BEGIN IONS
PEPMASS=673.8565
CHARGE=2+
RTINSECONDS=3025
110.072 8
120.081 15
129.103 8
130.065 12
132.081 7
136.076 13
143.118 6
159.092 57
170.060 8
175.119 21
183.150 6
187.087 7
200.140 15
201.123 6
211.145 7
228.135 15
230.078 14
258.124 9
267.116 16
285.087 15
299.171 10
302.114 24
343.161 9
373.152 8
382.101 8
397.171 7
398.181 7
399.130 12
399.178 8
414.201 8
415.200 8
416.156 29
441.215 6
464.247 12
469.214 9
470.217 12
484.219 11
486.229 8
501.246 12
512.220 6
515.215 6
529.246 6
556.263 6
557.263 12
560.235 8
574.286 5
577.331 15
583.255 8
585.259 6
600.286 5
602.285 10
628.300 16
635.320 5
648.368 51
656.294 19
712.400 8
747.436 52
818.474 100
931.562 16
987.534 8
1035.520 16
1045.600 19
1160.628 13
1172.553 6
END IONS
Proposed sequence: WDNIAVALTTSR, probability 99%
Modifications: none
Calculated mass: 1345.6990 Da
Share of listed intensity explained: 58%
Source protein: Alsin (ALS2, Q96Q42)
Protein positions: 1318-1329
Organism: Homo sapiens
Neutral mass: 1345.698 Da
Order taken from the database: T9-S11
Peak annotations: 818.474 is y8, 159.092 is Imm-W, 747.436 is y7, 648.368 is y6, 416.156 is b3, 302.114 is b2, 175.119 is y1, 1045.600 is y10, 931.562 is y9, 577.331 is y5, 228.135 is int NI, 200.140 is int NI-CO, 230.078 is int DN, 1160.628 is y11, 399.130 is b3-NH3, 464.247 is y4, 501.246 is a4, 299.171 is int NIA, 343.161 is int DNI, 414.201 is int DNIA, 583.255 is b5-NH3, 529.246 is b4

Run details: Sample origin: Homo sapiens. Fragmentation used: HCD.